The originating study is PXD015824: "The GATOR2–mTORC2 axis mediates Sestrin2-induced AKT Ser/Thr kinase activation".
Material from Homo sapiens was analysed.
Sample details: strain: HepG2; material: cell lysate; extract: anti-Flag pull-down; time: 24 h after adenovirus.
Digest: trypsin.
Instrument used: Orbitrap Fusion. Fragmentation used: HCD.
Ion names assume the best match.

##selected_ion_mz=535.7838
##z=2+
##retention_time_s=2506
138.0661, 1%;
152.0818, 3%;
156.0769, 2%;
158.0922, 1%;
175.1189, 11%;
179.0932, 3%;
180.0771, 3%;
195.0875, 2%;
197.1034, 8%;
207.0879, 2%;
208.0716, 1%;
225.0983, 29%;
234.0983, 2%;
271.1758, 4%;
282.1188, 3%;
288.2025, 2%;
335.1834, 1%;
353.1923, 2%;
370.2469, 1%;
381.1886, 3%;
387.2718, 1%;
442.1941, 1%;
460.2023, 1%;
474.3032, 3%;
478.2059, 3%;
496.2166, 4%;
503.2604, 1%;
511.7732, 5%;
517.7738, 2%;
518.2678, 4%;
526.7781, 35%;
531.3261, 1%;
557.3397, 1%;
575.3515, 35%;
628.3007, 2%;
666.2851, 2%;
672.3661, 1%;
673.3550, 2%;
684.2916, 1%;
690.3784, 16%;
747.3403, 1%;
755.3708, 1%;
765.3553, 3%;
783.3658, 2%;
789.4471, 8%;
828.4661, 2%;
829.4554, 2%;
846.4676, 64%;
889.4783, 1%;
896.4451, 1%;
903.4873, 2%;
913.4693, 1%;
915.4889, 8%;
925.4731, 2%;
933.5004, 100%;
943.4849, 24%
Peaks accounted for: [(175.1189, "y_1 +R"), (288.2025, "y_2 +L"), (387.2718, "y_3 +V"), (474.3032, "y_4 +S"), (575.3515, "y_5 +T"), (690.3784, "y_6 +D"), (789.4471, "y_7 +V"), (846.4676, "y_8 +G"), (933.5004, "y_9 +S"), (225.0983, "b_2 +HS"), (282.1188, "b_3 +G"), (381.1886, "b_4 +V"), (496.2166, "b_5 +D"), (684.2916, "b_7 +TS"), (783.3658, "b_8 +V"), (896.4451, "b_9 +L"), (158.0922, "y_1-NH3"), (271.1758, "y_2-NH3"), (370.2469, "y_3-NH3"), (557.3397, "y_5-H2O"), (672.3661, "y_6-H2O"), (673.3550, "y_6-NH3"), (915.4889, "y_9-H2O"), (207.0879, "b_2-H2O"), (478.2059, "b_5-H2O"), (666.2851, "b_7-H2O"), (765.3553, "b_8-H2O"), (197.1034, "a_2"), (353.1923, "a_4"), (755.3708, "a_8"), (526.7781, "p-H2O++")]
Leading candidate: HSGVDTSVLR
ID confidence: 99%
Formula: C44H75N15O16
Organism: Homo sapiens
Measured neutral mass: 1069.553 Da
Order not fixed by the main ion series: none